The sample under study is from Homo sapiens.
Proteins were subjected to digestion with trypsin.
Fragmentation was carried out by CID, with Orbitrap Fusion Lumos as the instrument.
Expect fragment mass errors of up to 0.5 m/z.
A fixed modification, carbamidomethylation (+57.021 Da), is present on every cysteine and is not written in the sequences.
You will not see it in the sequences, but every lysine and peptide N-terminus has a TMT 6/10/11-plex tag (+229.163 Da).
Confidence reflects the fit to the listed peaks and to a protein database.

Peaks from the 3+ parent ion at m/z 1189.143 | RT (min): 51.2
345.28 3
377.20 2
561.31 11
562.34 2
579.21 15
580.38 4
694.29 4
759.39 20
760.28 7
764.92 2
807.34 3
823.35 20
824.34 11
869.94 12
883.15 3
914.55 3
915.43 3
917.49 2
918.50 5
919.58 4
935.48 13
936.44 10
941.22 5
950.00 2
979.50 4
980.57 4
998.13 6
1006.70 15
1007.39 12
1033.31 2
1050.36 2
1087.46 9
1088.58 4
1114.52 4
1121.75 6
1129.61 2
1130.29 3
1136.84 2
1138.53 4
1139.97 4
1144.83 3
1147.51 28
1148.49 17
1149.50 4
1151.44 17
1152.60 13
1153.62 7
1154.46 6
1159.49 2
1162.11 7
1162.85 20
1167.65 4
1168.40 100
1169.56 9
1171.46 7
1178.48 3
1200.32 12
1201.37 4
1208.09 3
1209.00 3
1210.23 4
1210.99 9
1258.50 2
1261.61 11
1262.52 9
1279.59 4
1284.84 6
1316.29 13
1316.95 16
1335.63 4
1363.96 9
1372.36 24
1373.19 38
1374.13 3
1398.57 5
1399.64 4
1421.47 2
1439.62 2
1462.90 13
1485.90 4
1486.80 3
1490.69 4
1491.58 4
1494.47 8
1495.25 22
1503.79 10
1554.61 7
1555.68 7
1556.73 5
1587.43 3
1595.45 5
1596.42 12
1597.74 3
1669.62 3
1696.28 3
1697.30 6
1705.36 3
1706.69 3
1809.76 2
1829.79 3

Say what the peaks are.
345.28 (b1); 377.20 (y3); 561.31 (b3); 562.34 (b3 isotope); 579.21 (y5); 580.38 (y5 isotope); 694.29 (y6); 807.34 (y7); 823.35 (b5); 824.34 (b5 isotope); 917.49 (y8-18); 935.48 (y8); 936.44 (y8 isotope); 979.50 (b7); 1006.70 (y17^2); 1050.36 (y9); 1147.51 (y10); 1148.49 (y10 isotope); 1151.44 (b9); 1152.60 (b9 isotope); 1208.09 (y20^2); 1210.23 (b19^2); 1258.50 (b20^2); 1261.61 (y11); 1279.59 (b10); 1316.29 (b21^2); 1372.36 (y24^2); 1398.57 (y12); 1399.64 (y12 isotope); 1439.62 (b11); 1554.61 (b12); 1555.68 (b12 isotope); 1696.28 (b28^2)

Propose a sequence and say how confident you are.
DTDM[+15.9949]DGVGDQCDNCPLEHNPDQLDSDSDR
Confidence: very high
Also possible: none